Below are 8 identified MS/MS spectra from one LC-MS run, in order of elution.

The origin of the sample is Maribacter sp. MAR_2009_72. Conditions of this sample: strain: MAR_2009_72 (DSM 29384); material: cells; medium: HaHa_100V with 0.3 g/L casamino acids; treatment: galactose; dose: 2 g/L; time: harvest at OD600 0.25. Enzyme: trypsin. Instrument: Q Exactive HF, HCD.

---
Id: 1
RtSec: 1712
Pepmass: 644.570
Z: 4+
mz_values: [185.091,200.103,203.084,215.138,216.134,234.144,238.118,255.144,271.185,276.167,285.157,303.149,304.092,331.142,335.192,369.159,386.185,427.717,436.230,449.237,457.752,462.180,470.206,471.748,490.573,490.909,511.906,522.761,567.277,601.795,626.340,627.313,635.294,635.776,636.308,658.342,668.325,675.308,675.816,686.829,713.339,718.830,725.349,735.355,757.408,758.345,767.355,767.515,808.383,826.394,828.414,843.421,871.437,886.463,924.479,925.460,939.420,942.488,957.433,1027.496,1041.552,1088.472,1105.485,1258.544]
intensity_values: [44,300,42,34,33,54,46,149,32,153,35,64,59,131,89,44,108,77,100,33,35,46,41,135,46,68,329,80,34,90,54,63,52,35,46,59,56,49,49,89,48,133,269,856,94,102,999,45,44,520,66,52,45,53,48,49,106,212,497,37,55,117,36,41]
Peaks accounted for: y2 = 276.167, y10++ = 522.761, y12++ = 601.795, y13++ = 675.308, y14++ = 718.830, y15++ = 767.355, y15+++ = 511.906, b2 = 215.138, b6 = 658.342, b7 = 757.408, b8++ = 436.230, b9 = 942.488, b9++ = 471.748, b10 = 1041.552, y8-H2O = 828.414, y10-NH3 = 1027.496, y14-CH4SO++ = 686.829, y15-CH4SO++ = 735.355, y15-H2O++ = 758.345, y16-NH3++ = 808.383, b8-NH3++ = 427.717, b9-H2O = 924.479, b9-NH3 = 925.460, int PS = 185.091, int AVN = 285.157
Proposed peptide: ITKEDAVNAVPSM[Oxidation]GTPTGGNRGETR isolated at M+1
How sure: very likely, 90%
PTMs: oxidation on M13
Elemental formula: C104H176N34O40S
Share of listed intensity explained: 52%
Measured neutral mass: 2574.251 Da (M+1 peak)

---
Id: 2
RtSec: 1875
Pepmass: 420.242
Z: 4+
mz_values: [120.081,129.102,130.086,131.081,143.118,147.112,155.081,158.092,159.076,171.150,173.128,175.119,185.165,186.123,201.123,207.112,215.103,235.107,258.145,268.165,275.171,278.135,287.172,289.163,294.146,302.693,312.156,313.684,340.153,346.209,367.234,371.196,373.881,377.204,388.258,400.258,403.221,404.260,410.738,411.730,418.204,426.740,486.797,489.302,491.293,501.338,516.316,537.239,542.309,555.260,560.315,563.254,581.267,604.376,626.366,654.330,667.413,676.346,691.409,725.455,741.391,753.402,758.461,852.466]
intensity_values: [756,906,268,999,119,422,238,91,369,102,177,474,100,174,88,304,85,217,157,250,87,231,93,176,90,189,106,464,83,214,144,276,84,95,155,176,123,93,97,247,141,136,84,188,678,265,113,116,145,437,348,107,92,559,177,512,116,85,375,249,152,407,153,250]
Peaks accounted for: y1 = 175.119, y2 = 289.163, y3 = 418.204, y4 = 555.260, y4++ = 278.135, y5 = 654.330, y6 = 753.402, y6++ = 377.204, y7 = 852.466, y7++ = 426.740, y10++ = 560.315, y10+++ = 373.881, b2 = 159.076, y1-NH3 = 158.092, a2 = 131.081, int LPG = 268.165, int TGK = 287.172, int PGIV = 367.234, int TGKL = 400.258
Proposed peptide: SATGKLPGIVVVHENR isolated at M+1
How sure: near certain, 99%
PTMs: none
Elemental formula: C73H125N23O22
Share of listed intensity explained: 35%
Measured neutral mass: 1676.939 Da (M+1 peak)

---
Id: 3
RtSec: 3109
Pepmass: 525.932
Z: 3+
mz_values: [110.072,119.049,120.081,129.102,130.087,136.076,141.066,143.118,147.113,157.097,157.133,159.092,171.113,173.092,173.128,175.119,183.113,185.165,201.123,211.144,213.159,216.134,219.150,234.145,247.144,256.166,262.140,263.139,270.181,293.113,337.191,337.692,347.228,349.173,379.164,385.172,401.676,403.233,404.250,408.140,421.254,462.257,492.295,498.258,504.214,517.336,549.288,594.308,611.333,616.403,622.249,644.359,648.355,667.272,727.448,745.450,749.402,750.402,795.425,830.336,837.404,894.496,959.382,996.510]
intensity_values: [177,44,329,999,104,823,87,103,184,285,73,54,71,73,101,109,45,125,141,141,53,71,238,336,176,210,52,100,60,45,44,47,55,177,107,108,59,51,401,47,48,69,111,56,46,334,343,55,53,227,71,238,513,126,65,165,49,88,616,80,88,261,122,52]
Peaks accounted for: y1 = 147.113, y2 = 234.145, y3 = 347.228, y4 = 404.250, y5 = 517.336, y6 = 616.403, y7 = 745.450, b4 = 504.214, b5 = 667.272, b6 = 830.336, b7 = 959.382, y1-H2O = 129.102, y1-NH3 = 130.087, y2-H2O = 216.134, int VLG = 270.181, int EDY = 408.140, immonium Y = 136.076
Proposed peptide: MKEDYYEVLGISK isolated at M+1
How sure: near certain, 99%
PTMs: none
Elemental formula: C71H111N15O23S
Share of listed intensity explained: 40%
Measured neutral mass: 1574.774 Da (M+1 peak)

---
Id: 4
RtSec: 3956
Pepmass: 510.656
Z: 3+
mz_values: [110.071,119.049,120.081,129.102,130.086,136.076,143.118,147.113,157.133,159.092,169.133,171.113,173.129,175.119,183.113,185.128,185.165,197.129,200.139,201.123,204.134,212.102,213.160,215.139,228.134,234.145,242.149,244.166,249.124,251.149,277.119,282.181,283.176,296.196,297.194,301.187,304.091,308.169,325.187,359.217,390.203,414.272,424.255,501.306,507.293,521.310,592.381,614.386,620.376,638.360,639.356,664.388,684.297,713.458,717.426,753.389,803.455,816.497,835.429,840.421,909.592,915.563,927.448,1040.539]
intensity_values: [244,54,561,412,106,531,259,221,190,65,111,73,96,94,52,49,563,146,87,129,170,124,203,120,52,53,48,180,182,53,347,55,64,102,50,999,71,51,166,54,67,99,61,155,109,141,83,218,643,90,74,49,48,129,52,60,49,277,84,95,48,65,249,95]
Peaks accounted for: y1 = 147.113, y2 = 204.134, y3 = 301.187, y4 = 414.272, y5 = 501.306, y6 = 614.386, y7 = 713.458, b2 = 197.129, b3 = 296.196, b5 = 507.293, b6 = 620.376, b7 = 717.426, b8 = 816.497, b9 = 915.563, y1-H2O = 129.102, y1-NH3 = 130.086, y3-H2O = 283.176, y5-H2O++ = 242.149, a2 = 169.133, a6 = 592.381, int PNI = 325.187, int VPNI = 424.255, int PVPNI = 521.310
Proposed peptide: VPVPNIPVVISIPGK isolated at M+1
How sure: near certain, 99%
PTMs: none
Elemental formula: C73H125N17O18
Share of listed intensity explained: 45%
Measured neutral mass: 1528.946 Da (M+1 peak)

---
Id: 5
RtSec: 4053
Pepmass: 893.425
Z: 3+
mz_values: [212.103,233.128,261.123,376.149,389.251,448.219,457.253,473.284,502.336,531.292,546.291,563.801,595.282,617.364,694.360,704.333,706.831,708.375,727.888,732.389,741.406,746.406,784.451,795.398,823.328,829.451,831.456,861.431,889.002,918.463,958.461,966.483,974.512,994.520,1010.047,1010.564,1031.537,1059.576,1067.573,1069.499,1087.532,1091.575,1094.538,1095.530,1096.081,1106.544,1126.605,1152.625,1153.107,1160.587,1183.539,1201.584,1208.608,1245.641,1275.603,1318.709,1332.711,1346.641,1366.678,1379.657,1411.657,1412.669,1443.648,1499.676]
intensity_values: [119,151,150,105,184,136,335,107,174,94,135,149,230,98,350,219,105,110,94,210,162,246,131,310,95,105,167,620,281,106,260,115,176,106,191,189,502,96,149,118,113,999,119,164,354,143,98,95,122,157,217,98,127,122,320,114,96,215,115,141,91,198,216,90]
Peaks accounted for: y3 = 389.251, y4 = 502.336, y5 = 617.364, y6 = 746.406, y7 = 861.431, y8 = 974.512, y9 = 1031.537, y10 = 1160.587, y11 = 1275.603, y12 = 1346.641, b5 = 531.292, b6 = 694.360, b9 = 1069.499, b10 = 1183.539, int PYD = 376.149
Proposed peptide: KLASMYPYDNFADEGLDEDITLR isolated at M+2
How sure: near certain, 99%
PTMs: none
Elemental formula: C118H178N28O41S
Share of listed intensity explained: 30%
Measured neutral mass: 2677.253 Da (M+2 peak)

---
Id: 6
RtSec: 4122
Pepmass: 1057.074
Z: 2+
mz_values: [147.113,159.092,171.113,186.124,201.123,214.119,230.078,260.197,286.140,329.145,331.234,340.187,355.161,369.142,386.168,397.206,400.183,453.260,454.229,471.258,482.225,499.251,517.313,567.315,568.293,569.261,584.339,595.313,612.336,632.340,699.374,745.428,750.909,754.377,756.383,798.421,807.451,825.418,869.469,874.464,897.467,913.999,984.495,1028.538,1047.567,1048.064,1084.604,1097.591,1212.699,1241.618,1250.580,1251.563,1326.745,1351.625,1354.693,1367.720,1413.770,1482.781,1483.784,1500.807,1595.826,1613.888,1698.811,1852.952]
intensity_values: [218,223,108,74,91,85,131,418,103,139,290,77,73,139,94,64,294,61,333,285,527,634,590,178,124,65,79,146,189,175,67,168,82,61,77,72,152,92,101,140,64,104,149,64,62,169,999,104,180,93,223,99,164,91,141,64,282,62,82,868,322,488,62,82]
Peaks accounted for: y1 = 147.113, y2 = 260.197, y3 = 331.234, y4 = 517.313, y5 = 632.340, y6 = 745.428, y7 = 874.464, y9 = 1084.604, y10 = 1212.699, y11 = 1326.745, y12 = 1413.770, y13 = 1500.807, y13++ = 750.909, y14 = 1613.888, y14++ = 807.451, y16++ = 913.999, b2 = 171.113, b3 = 286.140, b4 = 400.183, b5 = 499.251, b6 = 612.336, b7 = 699.374, b10 = 1028.538, b13 = 1367.720, b15 = 1595.826, b15++ = 798.421, b17 = 1852.952, y13-H2O = 1482.781, y13-NH3 = 1483.784, b5-NH3 = 482.225, b6-NH3 = 595.313, a5 = 471.258, a6 = 584.339, p-H2O++ = 1047.567, p-NH3++ = 1048.064, int NV-CO = 186.124, int IS = 201.123, int NV = 214.119, int DN = 230.078, int DNV = 329.145, int PIE = 340.187, int PIELDW = 754.377, immonium W = 159.092
Proposed peptide: GLDNVISSNKPIELDWALK isolated at M+1
How sure: near certain, 99%
PTMs: none
Elemental formula: C95H154N24O30
Share of listed intensity explained: 80%
Measured neutral mass: 2112.133 Da (M+1 peak)

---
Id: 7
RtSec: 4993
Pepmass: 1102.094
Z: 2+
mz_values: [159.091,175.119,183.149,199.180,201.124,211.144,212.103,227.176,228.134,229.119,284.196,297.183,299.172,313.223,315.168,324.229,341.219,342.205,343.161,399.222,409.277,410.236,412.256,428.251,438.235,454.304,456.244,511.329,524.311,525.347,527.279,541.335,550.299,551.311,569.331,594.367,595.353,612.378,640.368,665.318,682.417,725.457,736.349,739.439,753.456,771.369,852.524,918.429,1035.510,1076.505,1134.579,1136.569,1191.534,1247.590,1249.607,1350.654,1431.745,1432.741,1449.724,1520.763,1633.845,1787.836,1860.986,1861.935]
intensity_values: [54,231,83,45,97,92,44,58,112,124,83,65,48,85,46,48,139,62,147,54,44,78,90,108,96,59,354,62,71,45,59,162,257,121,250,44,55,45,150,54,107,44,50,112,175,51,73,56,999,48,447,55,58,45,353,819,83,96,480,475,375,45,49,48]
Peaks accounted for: y1 = 175.119, y4 = 550.299, y9 = 1035.510, y10 = 1134.579, y11 = 1249.607, y12 = 1350.654, y13 = 1449.724, y14 = 1520.763, y15 = 1633.845, y18 = 1860.986, b2 = 229.119, b3 = 342.205, b4 = 399.222, b5 = 456.244, b6 = 569.331, b7 = 682.417, b8 = 753.456, b9 = 852.524, b5-H2O = 438.235, a2 = 201.124, a5 = 428.251, a6 = 541.335, a8 = 725.457, int II-CO = 199.180, int II = 227.176, int IGG = 228.134, int IIG = 284.196, int IIGG = 341.219
Proposed peptide: DIIGGILAVTDVPTTADFLDR isolated at M+1
How sure: near certain, 99%
PTMs: none
Elemental formula: C98H160N24O33
Share of listed intensity explained: 73%
Measured neutral mass: 2202.173 Da (M+1 peak)

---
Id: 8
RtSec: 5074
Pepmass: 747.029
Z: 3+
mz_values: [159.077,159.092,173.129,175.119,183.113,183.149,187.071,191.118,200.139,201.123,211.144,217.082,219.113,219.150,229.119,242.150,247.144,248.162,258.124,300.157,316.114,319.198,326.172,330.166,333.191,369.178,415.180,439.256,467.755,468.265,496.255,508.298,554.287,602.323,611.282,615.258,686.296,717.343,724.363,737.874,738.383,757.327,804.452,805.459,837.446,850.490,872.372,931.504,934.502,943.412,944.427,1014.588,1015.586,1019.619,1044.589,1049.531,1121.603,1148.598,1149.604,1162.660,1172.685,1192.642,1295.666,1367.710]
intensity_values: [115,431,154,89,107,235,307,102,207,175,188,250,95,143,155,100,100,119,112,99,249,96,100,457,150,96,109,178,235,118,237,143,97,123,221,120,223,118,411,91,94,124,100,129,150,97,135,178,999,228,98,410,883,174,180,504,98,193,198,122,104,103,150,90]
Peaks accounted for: y2 = 333.191, y3 = 496.255, y4 = 611.282, y5 = 724.363, y6 = 837.446, y7 = 934.502, y7++ = 467.755, y8 = 1049.531, y9 = 1148.598, y10 = 1295.666, b2 = 187.071, b3 = 316.114, b4 = 415.180, b6 = 615.258, b7 = 686.296, b8 = 872.372, b9 = 943.412, a2 = 159.077, int PI-CO = 183.149, int AF-CO = 191.118, int EV-CO = 201.123, int PI = 211.144, int AF = 219.113, int FV-CO = 219.150, int EV = 229.119, int FV = 247.144, int AW = 258.124, int VEA = 300.157, int DPI = 326.172, int DPIL = 439.256, immonium W = 159.092, y9 isotope = 1149.604
Proposed peptide: ADEVEAAWAFVDPILDYWK isolated at M+1
How sure: near certain, 99%
PTMs: none
Elemental formula: C107H148N22O31
Share of listed intensity explained: 57%
Measured neutral mass: 2238.065 Da (M+1 peak)